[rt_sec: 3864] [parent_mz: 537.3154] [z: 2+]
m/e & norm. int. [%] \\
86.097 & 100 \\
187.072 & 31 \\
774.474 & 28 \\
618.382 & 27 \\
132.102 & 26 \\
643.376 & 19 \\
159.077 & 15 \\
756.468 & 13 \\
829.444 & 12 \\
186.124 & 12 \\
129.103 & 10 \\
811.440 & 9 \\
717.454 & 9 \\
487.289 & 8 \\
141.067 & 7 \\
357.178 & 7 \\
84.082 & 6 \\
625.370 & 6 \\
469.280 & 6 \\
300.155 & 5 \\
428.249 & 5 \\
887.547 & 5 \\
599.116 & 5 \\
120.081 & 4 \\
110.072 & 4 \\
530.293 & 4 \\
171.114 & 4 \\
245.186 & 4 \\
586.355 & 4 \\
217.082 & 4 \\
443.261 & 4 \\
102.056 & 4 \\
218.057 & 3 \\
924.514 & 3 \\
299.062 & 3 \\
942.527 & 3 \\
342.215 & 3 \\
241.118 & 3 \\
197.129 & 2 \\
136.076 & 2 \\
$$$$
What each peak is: 84.082 imm. K-NH3; 86.097 imm. L/I; 102.056 imm. E; 132.102 y1; 159.077 a2; 171.114 internal LG; 186.124 internal GK; 187.072 b2; 245.186 y2; 300.155 b3; 342.215 internal GVGK; 357.178 b4; 618.382 y6; 717.454 y7; 756.468 y8-H2O; 774.474 y8; 811.440 b9-H2O; 829.444 b9; 887.547 y9; 924.514 b10-H2O; 942.527 b10
Best match: GELGVGKTSII
Est. probability: 0.99
Chemical formula: C47H84N12O16
Precursor error: +3.2 ppm
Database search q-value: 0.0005
Protein: Ras-related protein Rab-32 (RAB32, Q13637)
Location: 32-42
Species: Homo sapiens

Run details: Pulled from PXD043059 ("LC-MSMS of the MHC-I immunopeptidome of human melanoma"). Taxon: Homo sapiens. The sample: extract: MHC class I immunoprecipitated peptides. The peptides were measured without protease digestion. The instrument in this experiment was orbitrap.